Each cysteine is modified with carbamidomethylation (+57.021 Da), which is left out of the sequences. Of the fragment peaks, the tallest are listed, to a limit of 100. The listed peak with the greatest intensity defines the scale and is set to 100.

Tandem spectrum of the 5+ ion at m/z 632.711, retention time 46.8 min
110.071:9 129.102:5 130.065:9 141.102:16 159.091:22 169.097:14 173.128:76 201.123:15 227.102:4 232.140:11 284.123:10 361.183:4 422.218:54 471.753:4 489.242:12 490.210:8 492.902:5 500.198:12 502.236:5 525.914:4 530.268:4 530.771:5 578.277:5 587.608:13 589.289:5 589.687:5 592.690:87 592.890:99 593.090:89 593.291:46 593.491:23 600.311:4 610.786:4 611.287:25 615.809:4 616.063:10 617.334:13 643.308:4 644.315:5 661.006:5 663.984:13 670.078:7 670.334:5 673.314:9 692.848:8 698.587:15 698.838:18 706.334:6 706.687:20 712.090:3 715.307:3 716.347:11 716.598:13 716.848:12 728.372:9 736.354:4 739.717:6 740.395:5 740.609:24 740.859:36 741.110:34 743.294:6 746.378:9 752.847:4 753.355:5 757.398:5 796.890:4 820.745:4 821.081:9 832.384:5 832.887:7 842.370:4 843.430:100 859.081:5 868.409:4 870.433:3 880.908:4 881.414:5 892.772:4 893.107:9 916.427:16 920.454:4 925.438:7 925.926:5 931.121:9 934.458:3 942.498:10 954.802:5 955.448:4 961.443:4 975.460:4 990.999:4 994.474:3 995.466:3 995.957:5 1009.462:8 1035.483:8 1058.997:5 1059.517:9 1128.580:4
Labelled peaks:
y2 +GR	232.140
y3 +E	361.183
y4 +Q	489.242
y5 +K	617.334
y6 +E	746.378
y7 +P	843.430
y7²⁺	422.218
y8 +V	942.498
y8²⁺	471.753
y9 +W	1128.580
y10²⁺ +A	600.311
y12²⁺ +GQ	692.848
y13²⁺ +A	728.372
y14²⁺ +H	796.890
y15²⁺ +F	870.433
y16²⁺ +Q	934.458
y17²⁺ +L	990.999
y17³⁺	661.006
y18²⁺ +H	1059.517
y18³⁺	706.687
y19³⁺ +V	739.717
y21³⁺ +GW	820.745
y22³⁺ +D	859.081
y23³⁺ +T	892.772
y24³⁺ +D	931.121
y25³⁺ +A	954.802
y26⁵⁺ +P	592.690
b2 +SL	201.123
a2	173.128
PAD internal	284.123
PADTD internal	500.198
H immonium	110.071
W immonium	159.091
y26⁵⁺ 13C	592.890
y26⁵⁺ 13C2	593.090
y26⁵⁺ 13C3	593.291
y21³⁺ 13C	821.081
y23³⁺ 13C	893.107
Peptide matches:
  SLPADTDGWVHLQFHAGQAWVPEKQEGR - very high
Formula: C142H207N41O42 | Monoisotopic mass: 3158.5322 Da | Explained intensity: 61% | Cleavages seen: 23 of 27 | Source protein: Developmental pluripotency-associated protein 4 (DPPA4, Q7L190) | Protein positions: 237-264

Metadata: Taxon: Homo sapiens. The enzyme used for digestion was trypsin. Peptide fragmentation: HCD.